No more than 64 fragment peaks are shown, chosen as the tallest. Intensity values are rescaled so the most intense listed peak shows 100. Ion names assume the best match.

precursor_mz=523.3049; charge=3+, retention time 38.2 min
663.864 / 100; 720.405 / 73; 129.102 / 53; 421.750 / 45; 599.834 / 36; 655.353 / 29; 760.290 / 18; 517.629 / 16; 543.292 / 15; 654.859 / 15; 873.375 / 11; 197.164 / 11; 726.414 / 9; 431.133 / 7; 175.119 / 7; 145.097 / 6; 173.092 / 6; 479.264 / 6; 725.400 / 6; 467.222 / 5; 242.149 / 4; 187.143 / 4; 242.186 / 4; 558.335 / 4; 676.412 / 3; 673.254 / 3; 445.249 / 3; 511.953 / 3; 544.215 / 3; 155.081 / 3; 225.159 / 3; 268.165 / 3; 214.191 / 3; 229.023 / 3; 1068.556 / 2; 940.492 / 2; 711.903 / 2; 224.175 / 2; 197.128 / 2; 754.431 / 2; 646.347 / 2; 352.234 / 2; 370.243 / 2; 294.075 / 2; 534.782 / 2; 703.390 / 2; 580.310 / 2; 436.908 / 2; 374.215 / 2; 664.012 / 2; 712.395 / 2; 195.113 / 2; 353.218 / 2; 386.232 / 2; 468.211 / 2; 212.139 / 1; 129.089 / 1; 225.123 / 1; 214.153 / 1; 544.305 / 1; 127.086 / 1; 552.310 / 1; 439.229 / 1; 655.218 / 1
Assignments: y1 +R at 175.119 | y3 +AQ at 374.215 | y4 +A at 445.249 | y5 +I at 558.335 | y7++ +GR at 386.232 | y8++ +A at 421.750 | y9++ +D at 479.264 | y10++ +Q at 543.292 | y11++ +L at 599.834 | y12++ +Q at 663.864 | y13++ +I at 720.405 | b2 +KI at 242.186 | b3 +Q at 370.243 | b6 +LQD at 726.414 | y7-NH3 at 754.431 | y9-NH3 at 940.492 | y10-NH3 at 1068.556 | y10-NH3++ at 534.782 | y12-H2O++ at 654.859 | y12-NH3++ at 655.353 | b2-H2O at 224.175 | b2-NH3 at 225.159 | b3-H2O at 352.234 | b3-NH3 at 353.218 | a2 at 214.191 | parent-NH3+++ at 517.629 | int IQ-CO at 214.153 | int IQ at 242.149
Possible identities:
  KIQLQDAGRIAAQR (prob. 99%)
PTMs: none; Calculated monoisotopic mass: 1566.8954 Da; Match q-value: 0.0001; Protein: Mitochondrial glutamate carrier 1 (SLC25A22, Q9H936); Species: Homo sapiens

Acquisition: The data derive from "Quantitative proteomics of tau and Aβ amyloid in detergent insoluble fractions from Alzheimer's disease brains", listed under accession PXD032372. Biological source: Homo sapiens. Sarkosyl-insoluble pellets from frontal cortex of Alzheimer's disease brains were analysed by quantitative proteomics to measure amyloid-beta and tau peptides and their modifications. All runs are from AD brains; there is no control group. The sample: material: frontal cortex; clinical group: Alzheimer's disease. Digestion: Lys-N. The mass spectrometer used was Orbitrap Eclipse, with HCD as the fragmentation method.